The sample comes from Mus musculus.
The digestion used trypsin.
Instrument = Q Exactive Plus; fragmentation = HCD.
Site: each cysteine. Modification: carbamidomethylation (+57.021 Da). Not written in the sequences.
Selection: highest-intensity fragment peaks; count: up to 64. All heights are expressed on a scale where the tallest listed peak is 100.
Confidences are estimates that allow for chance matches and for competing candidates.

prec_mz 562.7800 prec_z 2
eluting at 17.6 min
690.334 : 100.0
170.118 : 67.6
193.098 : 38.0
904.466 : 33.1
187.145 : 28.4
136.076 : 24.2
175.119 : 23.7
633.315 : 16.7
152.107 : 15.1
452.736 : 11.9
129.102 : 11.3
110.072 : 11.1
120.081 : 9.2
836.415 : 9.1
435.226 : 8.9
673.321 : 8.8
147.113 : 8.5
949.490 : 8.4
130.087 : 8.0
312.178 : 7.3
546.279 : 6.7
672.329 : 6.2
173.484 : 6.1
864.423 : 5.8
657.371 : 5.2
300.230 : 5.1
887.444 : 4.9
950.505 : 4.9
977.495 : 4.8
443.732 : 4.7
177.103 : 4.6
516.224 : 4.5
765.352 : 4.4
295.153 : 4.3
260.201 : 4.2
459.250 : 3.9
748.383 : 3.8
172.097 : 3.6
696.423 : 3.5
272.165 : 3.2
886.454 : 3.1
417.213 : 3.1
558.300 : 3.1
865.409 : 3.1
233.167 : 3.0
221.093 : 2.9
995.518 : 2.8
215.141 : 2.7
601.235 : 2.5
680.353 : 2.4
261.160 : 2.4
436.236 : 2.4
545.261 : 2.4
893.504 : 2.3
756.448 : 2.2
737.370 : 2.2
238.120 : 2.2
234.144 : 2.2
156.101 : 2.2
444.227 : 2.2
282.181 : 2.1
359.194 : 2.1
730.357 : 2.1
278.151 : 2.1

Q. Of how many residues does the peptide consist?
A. Number of residues: 9.

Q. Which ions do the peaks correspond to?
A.
y1	175.119
y2	312.178
y3	459.250
y4	546.279
y5	633.315
y6	690.334
y7	904.466
y7++	452.736
b2	221.093
b3	435.226
y2-NH3	295.153
y6-H2O	672.329
y7-H2O	886.454
y7-NH3	887.444
y7-H2O++	443.732
y7-NH3++	444.227
b3-H2O	417.213
a2	193.098
internal-K(hib)GS	359.194
immonium H	110.072
immonium F	120.081
immonium Y	136.076

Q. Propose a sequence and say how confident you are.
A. GYK(hib)GSSFHR, 90%

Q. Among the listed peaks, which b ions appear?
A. b2 and b3.

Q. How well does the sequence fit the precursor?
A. theoretical_mz=562.7778; error=+3.9 ppm.

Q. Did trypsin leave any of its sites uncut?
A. Count: 0.

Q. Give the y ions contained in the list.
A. y1, y2, y3, y4, y5, y6 and y7.